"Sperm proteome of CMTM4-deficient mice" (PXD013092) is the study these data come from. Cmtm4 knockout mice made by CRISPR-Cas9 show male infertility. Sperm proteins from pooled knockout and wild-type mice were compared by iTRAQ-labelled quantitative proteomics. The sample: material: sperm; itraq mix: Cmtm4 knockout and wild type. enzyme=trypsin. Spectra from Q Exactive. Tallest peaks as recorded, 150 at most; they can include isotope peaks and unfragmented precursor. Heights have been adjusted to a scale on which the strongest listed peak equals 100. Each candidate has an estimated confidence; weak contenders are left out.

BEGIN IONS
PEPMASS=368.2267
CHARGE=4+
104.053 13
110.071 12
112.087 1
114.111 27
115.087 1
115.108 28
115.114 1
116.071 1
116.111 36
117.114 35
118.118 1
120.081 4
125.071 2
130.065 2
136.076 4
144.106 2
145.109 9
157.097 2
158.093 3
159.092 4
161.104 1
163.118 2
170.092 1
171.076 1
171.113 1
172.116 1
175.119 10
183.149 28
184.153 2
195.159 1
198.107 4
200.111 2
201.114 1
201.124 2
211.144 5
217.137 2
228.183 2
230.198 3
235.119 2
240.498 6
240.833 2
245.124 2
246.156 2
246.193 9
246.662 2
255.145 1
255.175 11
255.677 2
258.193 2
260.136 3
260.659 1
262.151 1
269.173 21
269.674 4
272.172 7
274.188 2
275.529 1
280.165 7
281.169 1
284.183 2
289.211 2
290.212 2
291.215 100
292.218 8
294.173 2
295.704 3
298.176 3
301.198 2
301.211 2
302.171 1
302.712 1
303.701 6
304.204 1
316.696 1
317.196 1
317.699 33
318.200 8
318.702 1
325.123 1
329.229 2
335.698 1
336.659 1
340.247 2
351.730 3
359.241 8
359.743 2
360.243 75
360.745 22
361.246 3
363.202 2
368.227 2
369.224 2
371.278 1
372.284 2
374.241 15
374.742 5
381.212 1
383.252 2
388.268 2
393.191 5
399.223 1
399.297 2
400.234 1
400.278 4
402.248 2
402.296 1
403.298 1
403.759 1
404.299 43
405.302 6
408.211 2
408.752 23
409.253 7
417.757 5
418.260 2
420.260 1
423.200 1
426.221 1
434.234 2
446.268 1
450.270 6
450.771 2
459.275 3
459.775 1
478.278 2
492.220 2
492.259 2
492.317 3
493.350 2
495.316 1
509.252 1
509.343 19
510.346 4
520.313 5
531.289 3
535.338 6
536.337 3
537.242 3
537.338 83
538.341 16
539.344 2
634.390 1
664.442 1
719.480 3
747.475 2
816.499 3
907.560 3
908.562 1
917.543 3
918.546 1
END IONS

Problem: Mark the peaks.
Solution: 291.215 -> y1 +K(+144.10); 404.299 -> y2 +I; 535.338 -> y3 +M; 301.211 -> b1 +(+144.10)-R; 400.278 -> b2 +V; 537.338 -> b3 +H; 269.173 -> b3++; 634.390 -> b4 +P; 317.699 -> b4++; 747.475 -> b5 +I; 374.241 -> b5++; 417.757 -> b6++ +S; 274.188 -> y1-NH3; 383.252 -> b2-NH3; 520.313 -> b3-NH3; 260.659 -> b3-NH3++; 816.499 -> b6-H2O; 408.752 -> b6-H2O++; 917.543 -> b7-H2O; 459.275 -> b7-H2O++; 372.284 -> a2; 509.343 -> a3; 719.480 -> a5; 368.227 -> parent++++; 183.149 -> internal-PI-CO; 201.124 -> internal-IS; 211.144 -> internal-PI; 235.119 -> internal-HP; 280.165 -> internal-PIS-H2O; 298.176 -> internal-PIS; 302.171 -> internal-IST; 399.223 -> internal-PIST; 104.053 -> Imm-M; 110.071 -> Imm-H; 112.087 -> Imm-R-NH3; 145.109 -> intact tag; 114.111 -> reporter ion; 115.108 -> reporter ion; 115.114 -> reporter ion; 116.111 -> reporter ion; 117.114 -> reporter ion; 118.118 -> reporter ion 13C; 184.153 -> internal-PI-CO 13C; 269.674 -> b3++ 13C; 281.169 -> internal-PIS-H2O 13C; 292.218 -> y1 13C; 318.200 -> b4++ 13C; 318.702 -> b4++ 13C2; 374.742 -> b5++ 13C; 405.302 -> y2 13C; 409.253 -> b6-H2O++ 13C; 418.260 -> b6++ 13C; 459.775 -> b7-H2O++ 13C; 510.346 -> a3 13C; 536.337 -> y3 13C; 538.341 -> b3 13C; 539.344 -> b3 13C2; 918.546 -> b7-H2O 13C

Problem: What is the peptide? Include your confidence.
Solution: (+144.10)-RVHPISTMIK(+144.10) [confident, 99%]

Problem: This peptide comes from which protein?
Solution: L-lactate dehydrogenase A chain (Ldha, P06151), residues 269 to 278.

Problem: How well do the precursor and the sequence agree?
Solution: Theoretical m/z = 368.2271, thus error = -1.0 ppm.